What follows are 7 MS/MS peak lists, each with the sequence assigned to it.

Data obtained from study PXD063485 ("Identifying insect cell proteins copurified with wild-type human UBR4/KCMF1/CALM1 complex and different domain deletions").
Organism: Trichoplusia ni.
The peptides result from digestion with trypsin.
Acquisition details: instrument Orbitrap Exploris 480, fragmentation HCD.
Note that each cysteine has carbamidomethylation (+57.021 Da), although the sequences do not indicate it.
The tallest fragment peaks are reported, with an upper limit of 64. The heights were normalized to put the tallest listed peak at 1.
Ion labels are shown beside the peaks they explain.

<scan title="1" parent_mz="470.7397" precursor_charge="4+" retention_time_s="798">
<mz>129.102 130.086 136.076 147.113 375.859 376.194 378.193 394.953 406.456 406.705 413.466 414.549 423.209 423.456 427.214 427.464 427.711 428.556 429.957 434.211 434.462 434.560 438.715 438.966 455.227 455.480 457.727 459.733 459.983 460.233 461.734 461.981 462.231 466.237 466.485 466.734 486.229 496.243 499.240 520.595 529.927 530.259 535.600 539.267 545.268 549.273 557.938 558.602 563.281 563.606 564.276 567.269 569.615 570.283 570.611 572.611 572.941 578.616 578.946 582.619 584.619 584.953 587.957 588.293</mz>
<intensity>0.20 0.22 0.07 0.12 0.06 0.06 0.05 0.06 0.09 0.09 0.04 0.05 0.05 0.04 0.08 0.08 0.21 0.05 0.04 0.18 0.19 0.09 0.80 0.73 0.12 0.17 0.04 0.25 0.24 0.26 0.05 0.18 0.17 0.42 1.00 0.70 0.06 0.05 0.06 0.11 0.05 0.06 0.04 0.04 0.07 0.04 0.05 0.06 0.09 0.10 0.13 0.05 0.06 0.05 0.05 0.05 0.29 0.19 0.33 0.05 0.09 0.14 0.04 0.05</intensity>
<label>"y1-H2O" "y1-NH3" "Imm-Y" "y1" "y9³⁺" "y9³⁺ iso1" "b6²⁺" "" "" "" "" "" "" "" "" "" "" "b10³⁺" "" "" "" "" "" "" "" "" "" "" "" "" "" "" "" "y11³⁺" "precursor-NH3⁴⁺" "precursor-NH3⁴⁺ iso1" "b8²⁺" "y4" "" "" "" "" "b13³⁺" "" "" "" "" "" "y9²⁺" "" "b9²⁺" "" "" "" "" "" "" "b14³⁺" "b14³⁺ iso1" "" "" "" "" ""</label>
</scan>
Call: TERPRDSERRTGYEK
Confidence: 0.99
Mods: none; Explained intensity: 39%; Precursor neutral mass: 1878.930 Da

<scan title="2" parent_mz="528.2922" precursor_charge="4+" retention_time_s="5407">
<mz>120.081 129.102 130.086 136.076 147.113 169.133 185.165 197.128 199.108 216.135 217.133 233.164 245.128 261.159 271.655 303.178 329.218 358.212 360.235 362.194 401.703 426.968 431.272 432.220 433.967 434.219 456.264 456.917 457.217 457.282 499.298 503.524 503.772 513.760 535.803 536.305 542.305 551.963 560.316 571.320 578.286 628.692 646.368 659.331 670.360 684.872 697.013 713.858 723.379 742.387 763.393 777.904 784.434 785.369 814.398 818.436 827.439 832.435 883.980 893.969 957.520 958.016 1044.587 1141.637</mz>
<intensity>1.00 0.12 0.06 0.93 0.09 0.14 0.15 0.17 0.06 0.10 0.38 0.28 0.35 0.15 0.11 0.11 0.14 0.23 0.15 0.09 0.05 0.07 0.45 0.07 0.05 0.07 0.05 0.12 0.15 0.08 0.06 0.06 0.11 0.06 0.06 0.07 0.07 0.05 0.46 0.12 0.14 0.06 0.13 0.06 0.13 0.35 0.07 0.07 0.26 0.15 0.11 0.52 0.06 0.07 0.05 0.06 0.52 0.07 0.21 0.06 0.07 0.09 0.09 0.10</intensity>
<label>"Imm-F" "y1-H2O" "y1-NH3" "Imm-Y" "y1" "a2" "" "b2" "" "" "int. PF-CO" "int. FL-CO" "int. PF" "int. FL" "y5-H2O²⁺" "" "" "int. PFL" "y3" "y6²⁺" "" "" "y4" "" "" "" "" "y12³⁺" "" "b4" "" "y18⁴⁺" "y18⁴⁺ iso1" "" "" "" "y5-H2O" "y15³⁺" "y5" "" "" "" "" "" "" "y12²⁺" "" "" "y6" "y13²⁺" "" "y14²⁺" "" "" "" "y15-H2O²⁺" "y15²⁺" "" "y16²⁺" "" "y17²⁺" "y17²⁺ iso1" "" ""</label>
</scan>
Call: VPFLVADARVTAFYEAGRK
Confidence: 0.99
Mods: none; Explained intensity: 75%; Precursor neutral mass: 2109.140 Da

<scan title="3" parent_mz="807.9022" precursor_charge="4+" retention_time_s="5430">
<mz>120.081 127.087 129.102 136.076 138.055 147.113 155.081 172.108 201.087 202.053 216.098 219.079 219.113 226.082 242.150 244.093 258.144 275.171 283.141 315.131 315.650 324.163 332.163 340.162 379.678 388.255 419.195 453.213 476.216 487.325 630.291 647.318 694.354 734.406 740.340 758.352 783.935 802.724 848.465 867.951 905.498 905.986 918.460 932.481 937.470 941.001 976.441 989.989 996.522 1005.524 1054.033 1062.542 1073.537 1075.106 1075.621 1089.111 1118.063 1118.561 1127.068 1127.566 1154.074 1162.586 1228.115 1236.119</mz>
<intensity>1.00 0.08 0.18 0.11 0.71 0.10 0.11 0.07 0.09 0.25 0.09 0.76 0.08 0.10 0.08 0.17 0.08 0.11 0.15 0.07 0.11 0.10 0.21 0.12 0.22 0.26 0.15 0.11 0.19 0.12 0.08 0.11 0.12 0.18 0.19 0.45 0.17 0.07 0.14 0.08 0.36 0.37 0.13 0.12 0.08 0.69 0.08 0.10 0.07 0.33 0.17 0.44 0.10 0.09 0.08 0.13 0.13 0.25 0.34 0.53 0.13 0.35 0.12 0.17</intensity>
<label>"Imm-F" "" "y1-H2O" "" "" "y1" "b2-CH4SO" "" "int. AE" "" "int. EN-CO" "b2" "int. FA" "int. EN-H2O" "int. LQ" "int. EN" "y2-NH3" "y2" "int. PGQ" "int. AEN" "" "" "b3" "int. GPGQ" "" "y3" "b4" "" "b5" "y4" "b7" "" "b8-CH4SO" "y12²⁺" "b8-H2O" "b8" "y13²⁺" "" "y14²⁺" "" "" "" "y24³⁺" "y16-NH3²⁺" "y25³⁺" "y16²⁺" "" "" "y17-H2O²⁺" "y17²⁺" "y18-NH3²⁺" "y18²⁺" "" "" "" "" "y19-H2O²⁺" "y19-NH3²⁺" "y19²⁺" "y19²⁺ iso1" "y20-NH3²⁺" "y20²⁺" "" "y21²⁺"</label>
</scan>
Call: AM[+15.9949]LSGPGQFAENEANEVNFREIPSHVLQK
Confidence: 0.99
Mods: oxidation on M2; Explained intensity: 73%; Precursor neutral mass: 3227.580 Da

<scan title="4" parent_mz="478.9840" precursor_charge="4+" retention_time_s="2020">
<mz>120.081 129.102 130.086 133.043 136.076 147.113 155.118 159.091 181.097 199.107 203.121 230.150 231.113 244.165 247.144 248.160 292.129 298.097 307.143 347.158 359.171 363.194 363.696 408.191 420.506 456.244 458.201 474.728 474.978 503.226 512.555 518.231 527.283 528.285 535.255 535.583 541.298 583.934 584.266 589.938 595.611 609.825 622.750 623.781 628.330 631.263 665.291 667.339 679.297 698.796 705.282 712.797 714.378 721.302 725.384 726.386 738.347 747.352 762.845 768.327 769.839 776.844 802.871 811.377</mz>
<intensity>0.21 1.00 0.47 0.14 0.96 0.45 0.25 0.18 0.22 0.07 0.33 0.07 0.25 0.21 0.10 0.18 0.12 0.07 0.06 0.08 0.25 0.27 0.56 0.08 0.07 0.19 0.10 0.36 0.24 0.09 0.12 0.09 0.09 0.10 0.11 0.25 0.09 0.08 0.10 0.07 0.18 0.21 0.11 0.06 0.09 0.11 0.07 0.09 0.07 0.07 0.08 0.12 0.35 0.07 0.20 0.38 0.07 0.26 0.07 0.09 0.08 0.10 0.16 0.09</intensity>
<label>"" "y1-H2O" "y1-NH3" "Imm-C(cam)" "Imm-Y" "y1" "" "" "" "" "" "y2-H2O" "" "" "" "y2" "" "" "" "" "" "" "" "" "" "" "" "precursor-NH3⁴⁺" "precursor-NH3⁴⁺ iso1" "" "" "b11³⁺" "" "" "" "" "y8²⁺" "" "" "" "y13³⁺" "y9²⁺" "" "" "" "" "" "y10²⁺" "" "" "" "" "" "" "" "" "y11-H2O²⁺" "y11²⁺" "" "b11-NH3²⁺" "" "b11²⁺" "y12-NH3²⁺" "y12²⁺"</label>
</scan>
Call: KYQCDHCQRLYLTK
Confidence: 0.99
Mods: only the fixed ones; Explained intensity: 45%; Precursor neutral mass: 1911.907 Da

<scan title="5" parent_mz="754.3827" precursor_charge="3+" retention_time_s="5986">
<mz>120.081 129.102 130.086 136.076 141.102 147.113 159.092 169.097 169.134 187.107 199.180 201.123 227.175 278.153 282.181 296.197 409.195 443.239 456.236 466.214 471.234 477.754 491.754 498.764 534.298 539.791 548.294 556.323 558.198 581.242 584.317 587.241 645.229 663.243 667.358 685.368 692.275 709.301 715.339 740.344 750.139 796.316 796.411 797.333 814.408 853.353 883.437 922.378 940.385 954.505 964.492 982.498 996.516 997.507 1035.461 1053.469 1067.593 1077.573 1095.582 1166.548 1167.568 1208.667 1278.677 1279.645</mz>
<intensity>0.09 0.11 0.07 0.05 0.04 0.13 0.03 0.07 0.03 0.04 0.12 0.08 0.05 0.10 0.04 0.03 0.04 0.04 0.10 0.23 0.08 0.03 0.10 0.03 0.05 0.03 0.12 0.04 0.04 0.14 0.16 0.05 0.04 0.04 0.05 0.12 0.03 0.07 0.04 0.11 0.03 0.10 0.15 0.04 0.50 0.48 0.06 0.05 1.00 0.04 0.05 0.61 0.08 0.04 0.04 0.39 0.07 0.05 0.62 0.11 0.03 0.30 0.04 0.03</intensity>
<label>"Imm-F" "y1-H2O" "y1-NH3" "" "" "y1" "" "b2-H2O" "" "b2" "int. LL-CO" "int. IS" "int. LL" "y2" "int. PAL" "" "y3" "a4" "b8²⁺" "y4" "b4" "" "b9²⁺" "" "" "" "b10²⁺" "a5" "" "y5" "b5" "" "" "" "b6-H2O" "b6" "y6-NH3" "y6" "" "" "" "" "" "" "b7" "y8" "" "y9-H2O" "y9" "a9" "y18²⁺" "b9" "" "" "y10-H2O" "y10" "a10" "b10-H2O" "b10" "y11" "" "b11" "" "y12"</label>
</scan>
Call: VSFHLTEPALLISGSQDGMMK
Confidence: 0.99
Mods: none; Explained intensity: 84%; Precursor neutral mass: 2260.126 Da

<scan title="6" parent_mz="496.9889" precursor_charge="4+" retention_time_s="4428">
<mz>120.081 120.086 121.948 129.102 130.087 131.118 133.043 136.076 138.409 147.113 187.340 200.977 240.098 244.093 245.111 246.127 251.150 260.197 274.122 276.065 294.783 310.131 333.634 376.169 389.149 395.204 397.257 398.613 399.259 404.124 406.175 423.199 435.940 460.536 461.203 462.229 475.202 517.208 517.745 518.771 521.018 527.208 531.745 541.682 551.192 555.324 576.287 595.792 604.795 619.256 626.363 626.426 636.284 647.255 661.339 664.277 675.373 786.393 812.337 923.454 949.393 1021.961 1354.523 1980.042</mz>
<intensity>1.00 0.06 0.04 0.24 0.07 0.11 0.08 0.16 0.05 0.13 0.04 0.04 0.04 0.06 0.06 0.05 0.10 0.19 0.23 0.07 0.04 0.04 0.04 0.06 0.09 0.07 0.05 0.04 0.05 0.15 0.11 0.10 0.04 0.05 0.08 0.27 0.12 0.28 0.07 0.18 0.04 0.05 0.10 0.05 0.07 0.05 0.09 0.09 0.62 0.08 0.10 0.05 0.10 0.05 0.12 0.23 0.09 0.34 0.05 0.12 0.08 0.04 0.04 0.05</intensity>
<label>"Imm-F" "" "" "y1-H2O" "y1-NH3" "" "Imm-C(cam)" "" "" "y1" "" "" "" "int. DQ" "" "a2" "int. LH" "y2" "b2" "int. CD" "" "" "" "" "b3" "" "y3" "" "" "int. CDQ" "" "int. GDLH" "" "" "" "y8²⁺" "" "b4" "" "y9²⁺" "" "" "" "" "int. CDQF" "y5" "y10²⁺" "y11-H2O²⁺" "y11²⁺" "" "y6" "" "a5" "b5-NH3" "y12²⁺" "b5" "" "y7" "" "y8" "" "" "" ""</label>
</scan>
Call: LCDQFIGDLHCASAHLK
Confidence: 0.99
Mods: only the fixed ones; Explained intensity: 71%; Precursor neutral mass: 1983.926 Da

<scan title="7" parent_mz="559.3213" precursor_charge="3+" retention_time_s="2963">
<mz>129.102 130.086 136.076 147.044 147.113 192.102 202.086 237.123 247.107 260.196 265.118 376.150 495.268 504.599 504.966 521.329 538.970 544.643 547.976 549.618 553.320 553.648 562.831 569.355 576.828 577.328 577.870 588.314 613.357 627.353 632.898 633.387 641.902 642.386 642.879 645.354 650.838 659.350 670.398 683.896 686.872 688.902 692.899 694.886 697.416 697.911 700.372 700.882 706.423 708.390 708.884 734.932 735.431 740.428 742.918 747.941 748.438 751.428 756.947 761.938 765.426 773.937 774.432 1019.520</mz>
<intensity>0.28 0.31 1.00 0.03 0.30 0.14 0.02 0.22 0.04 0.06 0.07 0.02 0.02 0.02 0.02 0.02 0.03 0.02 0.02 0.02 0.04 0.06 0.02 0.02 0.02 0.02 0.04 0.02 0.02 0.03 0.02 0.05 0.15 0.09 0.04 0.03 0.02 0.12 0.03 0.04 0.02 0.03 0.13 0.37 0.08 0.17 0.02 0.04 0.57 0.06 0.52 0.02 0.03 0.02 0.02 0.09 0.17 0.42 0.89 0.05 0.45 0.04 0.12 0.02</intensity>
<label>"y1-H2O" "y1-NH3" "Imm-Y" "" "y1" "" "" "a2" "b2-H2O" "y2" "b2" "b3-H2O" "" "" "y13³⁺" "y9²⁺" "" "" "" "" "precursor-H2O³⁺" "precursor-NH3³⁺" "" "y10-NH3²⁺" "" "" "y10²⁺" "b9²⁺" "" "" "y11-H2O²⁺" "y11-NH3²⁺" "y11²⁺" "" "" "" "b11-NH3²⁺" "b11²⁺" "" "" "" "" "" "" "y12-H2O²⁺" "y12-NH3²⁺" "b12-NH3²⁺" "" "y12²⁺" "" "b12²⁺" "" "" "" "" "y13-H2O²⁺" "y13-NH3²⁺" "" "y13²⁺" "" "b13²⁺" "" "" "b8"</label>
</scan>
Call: YTEQIVRERAAVLK
Confidence: 0.99
Mods: none; Explained intensity: 75%; Precursor neutral mass: 1674.942 Da